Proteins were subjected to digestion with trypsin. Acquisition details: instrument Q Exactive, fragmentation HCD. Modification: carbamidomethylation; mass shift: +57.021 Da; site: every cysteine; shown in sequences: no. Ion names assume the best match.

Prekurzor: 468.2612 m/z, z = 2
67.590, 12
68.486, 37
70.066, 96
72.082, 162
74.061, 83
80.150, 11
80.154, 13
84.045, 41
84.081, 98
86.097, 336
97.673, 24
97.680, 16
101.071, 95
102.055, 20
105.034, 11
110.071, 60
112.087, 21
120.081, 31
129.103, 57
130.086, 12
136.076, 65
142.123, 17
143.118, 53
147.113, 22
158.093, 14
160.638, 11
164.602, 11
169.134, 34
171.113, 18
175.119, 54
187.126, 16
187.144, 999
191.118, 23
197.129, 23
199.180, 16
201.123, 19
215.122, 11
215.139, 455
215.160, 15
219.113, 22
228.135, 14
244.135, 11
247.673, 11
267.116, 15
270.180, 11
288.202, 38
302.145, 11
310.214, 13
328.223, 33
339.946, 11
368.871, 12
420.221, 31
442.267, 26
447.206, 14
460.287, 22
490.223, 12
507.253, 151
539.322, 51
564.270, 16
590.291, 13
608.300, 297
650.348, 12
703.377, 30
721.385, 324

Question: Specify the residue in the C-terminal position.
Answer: R, that is, arginine.

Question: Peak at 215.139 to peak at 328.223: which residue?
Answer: The residue matching the gap of 113.084 is leucine or isoleucine (L/I), residue mass 113.084.

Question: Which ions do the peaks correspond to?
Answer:
175.119 → y1 +R
420.221 → y4 +TSG
507.253 → y5 +S
608.300 → y6 +T
721.385 → y7 +L
215.139 → b2 +TL
328.223 → b3 +L
158.093 → y1-NH3
302.145 → y3-NH3
490.223 → y5-NH3
590.291 → y6-H2O
703.377 → y7-H2O
197.129 → b2-H2O
310.214 → b3-H2O
74.061 → a1
187.144 → a2
86.097 → immonium L/I
112.087 → immonium R-NH3

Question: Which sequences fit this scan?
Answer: TLLTSTSGR
Certainty: 0.99
Other possibilities: none found

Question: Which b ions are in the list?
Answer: b2 and b3.

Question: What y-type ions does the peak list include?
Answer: y1, y4, y5, y6 and y7.